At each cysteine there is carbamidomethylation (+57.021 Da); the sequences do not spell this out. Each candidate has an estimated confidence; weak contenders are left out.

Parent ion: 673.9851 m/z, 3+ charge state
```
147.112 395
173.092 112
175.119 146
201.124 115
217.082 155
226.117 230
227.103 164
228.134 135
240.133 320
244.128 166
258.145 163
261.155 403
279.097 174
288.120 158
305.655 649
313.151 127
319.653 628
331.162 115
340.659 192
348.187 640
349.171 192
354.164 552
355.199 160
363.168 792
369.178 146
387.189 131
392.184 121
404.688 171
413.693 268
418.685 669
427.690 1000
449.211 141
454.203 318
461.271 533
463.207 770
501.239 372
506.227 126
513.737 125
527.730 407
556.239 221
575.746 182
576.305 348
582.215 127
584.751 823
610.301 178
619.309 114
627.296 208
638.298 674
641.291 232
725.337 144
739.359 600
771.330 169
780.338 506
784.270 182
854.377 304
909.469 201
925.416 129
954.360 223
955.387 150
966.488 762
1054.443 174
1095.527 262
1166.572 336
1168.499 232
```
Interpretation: GTRGEHSEAEGGIYDISNK 0.99
Theoretical neutral mass: 2018.9294 Da
Share of listed intensity explained: 75%
Bond coverage: 13 of 18
Measured neutral mass: 2018.933 Da
Residues whose order the peaks leave open: G1-E5, Y14-D15
Explained peaks: {"y1": 147.112, "internal-IS": 201.124, "internal-SE": 217.082, "internal-GGI": 228.134, "y2-17": 244.128, "y2": 261.155, "internal-YD": 279.097, "internal-SEA": 288.120, "b6(2+)": 319.653, "y3-17": 331.162, "y3": 348.187, "b7-18(2+)": 354.164, "b7(2+)": 363.168, "internal-IYD": 392.184, "b8-18(2+)": 418.685, "b8(2+)": 427.690, "b9-18(2+)": 454.203, "y4": 461.271, "b9(2+)": 463.207, "b5": 501.239, "b10(2+)": 527.730, "b11(2+)": 556.239, "b12-18(2+)": 575.746, "b12(2+)": 584.751, "a6": 610.301, "b6": 638.298, "b13(2+)": 641.291, "b7": 725.337, "y6": 739.359, "b15-18(2+)": 771.330, "b15(2+)": 780.338, "b8": 854.377, "y8": 909.469, "b9": 925.416, "y9": 966.488, "b10": 1054.443, "y10": 1095.527, "y11": 1166.572, "b12": 1168.499}

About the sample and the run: Species listed for the study: Aedes aegypti and Dengue virus. For digestion, trypsin was used.